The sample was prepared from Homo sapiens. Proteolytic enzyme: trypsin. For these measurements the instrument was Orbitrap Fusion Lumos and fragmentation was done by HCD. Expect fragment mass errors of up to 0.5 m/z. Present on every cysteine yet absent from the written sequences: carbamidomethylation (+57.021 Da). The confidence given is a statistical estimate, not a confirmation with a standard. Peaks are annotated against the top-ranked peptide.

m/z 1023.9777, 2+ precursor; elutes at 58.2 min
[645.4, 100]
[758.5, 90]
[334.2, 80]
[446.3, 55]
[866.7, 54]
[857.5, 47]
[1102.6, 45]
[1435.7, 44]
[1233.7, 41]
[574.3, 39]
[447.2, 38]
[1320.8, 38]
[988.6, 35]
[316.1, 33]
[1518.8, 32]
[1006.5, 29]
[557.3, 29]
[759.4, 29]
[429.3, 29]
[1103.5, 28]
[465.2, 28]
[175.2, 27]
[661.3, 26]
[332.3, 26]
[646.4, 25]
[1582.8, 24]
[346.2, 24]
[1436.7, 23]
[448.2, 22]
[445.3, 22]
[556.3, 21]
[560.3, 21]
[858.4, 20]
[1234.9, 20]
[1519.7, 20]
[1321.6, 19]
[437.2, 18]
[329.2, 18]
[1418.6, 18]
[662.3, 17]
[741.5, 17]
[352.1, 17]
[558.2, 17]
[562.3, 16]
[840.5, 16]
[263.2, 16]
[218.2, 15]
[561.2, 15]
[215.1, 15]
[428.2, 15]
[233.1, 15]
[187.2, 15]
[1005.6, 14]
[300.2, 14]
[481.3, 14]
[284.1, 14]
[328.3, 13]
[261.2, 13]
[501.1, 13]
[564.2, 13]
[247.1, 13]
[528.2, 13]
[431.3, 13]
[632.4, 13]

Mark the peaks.
* 218.2 = y2 +AK
* 332.3 = y3 +N
* 446.3 = y4 +N
* 574.3 = y5 +Q
* 645.4 = y6 +A
* 758.5 = y7 +L
* 857.5 = y8 +V
* 988.6 = y9 +M
* 1102.6 = y10 +N
* 1233.7 = y11 +M
* 1320.8 = y12 +S
* 1435.7 = y13 +D
* 1582.8 = y14 +M[+15.9949]
* 352.1 = b3 +YST
* 465.2 = b4 +L
* 428.2 = y4-18
* 429.3 = y4-17
* 556.3 = y5-18
* 557.3 = y5-17
* 840.5 = y8-17
* 233.1 = b2-18
* 334.2 = b3-18
* 437.2 = a4
* 646.4 = y6 M+1
* 759.4 = y7 M+1
* 858.4 = y8 M+1
* 1103.5 = y10 M+1
* 1234.9 = y11 M+1
* 1321.6 = y12 M+1
* 1436.7 = y13 M+1

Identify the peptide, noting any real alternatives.
YSTLM[+15.9949]DSMNMVLAQNNAK
Match confidence: probable, 90%

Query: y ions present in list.
y2, y3, y4, y5, y6, y7, y8, y9, y10, y11, y12, y13 and y14.

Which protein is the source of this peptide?
Nebulin (NEB, P20929), residues 1969 to 1986.

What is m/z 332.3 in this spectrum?
The m/z 332.3 peak is y3, meaning the last 3 residues (NAK), charge 1+.